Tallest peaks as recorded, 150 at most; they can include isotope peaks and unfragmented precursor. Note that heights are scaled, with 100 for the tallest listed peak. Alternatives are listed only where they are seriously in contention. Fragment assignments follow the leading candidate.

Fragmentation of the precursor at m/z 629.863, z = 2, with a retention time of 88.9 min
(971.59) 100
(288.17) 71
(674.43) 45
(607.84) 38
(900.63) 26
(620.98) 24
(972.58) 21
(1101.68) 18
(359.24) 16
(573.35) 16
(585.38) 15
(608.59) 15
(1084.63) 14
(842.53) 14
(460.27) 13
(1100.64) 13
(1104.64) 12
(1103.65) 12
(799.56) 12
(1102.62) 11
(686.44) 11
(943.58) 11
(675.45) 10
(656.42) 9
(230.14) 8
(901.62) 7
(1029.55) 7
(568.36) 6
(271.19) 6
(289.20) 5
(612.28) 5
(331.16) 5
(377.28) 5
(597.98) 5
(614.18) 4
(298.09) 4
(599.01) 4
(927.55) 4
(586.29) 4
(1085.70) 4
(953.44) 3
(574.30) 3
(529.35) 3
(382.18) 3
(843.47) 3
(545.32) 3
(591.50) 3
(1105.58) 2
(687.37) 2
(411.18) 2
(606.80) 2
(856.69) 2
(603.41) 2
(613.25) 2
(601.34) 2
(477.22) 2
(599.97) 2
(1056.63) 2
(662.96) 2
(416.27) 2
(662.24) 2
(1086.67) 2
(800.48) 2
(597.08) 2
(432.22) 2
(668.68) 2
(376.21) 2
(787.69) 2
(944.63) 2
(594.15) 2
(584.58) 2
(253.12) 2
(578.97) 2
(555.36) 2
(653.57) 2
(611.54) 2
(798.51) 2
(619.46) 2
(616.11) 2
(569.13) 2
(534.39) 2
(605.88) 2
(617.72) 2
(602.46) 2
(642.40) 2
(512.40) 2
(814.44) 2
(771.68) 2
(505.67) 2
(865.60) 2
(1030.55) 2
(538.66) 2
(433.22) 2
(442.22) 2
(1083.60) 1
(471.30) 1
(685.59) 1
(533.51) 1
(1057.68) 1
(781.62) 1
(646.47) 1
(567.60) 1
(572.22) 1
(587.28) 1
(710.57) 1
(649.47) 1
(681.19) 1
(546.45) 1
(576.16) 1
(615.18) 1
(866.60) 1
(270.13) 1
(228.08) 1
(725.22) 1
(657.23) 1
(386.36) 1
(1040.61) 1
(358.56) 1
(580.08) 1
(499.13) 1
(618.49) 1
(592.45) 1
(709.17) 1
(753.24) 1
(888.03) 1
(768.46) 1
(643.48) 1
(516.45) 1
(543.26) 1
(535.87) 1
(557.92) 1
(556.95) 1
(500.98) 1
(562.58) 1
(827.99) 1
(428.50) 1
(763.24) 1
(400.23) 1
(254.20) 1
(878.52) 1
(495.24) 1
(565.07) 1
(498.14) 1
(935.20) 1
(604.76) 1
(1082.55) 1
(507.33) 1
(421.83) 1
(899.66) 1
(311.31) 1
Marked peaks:
288.17 → y2 +LR
585.38 → y5 +PAE
686.44 → y6 +T
799.56 → y7 +L
900.63 → y8 +T
359.24 → b1 +[TMT6plex]-E
460.27 → b2 +T
573.35 → b3 +L
674.43 → b4 +T
842.53 → b6 +PA
971.59 → b7 +E
1084.63 → b8 +L
271.19 → y2-NH3
568.36 → y5-NH3
656.42 → b4-H2O
331.16 → a1
545.32 → a3
943.58 → a7
1056.63 → a8
620.98 → precursor-H2O^2+
574.30 → b3 isotope
586.29 → y5 isotope
657.23 → b4-H2O isotope
675.45 → b4 isotope
687.37 → y6 isotope
800.48 → y7 isotope
843.47 → b6 isotope
901.62 → y8 isotope
972.58 → b7 isotope
1085.70 → b8 isotope
Candidates:
* [TMT6plex]-ETLTPAELR [0.99]
Formula: C52[13C]4H96N13[15N]O18; Calculated mass: 1257.7132 Da; Bond coverage: 7 of 8; From protein: Protein S100-A14 (S100a14, Q9D2Q8); Residues: 39-47; Taxon: Mus musculus; Order taken from the database: P5-A6

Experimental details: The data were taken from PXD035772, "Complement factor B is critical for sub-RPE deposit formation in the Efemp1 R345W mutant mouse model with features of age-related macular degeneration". Organism: Mus musculus. Protein cleavage by trypsin. Mass spectrometer Orbitrap Fusion Lumos, fragmentation CID. Fragments were measured at unit resolution, so match them within 0.5 m/z.